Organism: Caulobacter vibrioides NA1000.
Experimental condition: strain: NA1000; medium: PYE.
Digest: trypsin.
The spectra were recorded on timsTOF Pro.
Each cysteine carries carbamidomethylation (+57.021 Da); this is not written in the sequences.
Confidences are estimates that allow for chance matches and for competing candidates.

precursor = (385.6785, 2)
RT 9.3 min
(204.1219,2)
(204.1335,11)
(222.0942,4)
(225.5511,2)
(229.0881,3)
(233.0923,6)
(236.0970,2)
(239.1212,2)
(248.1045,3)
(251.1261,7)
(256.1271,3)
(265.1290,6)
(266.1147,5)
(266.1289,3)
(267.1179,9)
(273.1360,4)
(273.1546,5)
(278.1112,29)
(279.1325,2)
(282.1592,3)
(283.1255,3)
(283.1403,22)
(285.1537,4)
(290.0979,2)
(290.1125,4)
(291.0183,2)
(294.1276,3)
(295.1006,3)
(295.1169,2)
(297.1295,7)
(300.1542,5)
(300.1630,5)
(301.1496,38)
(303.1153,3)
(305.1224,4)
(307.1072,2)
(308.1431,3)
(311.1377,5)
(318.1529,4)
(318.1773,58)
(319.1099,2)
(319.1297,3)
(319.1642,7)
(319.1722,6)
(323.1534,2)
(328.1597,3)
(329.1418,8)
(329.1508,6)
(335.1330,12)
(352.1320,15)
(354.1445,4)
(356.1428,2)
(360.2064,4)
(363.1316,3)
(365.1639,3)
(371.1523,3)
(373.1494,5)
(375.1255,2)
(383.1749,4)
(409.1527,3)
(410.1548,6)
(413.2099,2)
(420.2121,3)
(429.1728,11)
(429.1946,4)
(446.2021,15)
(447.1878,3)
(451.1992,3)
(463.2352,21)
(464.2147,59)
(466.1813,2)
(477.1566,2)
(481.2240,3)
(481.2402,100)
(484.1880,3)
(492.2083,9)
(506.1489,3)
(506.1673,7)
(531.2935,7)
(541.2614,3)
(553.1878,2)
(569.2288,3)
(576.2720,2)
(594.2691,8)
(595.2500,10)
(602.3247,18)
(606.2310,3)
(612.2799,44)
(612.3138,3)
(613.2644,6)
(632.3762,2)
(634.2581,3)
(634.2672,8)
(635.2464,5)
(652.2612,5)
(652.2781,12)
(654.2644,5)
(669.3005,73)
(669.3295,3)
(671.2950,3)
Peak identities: y2 at 204.1335, y3 at 318.1773, y4 at 481.2402, y5 at 612.2799, y6 at 669.3005, b3 at 290.1125, y3-NH3 at 301.1496, y4-NH3 at 464.2147, y5-NH3 at 595.2500, y6-NH3 at 652.2781, b6-H2O at 606.2310, int(YN) at 278.1112, int(YNG) at 335.1330, int(GMY) at 352.1320, int(MYN) at 409.1527
Putative IDs:
  TGMYNGK 0.99
Formula: C32H51N9O11S; Monoisotopic mass: 769.3429 Da; Mass error: -0.6 ppm; Matched intensity: 54%; Bond coverage: 5 of 6; Protein: Large ribosomal subunit protein bL32 (rpmF, B8GW65); Residues: 46-52; Taxon: Caulobacter vibrioides; Neutral mass: 769.342 Da; Stretches of unproven order: G6-K7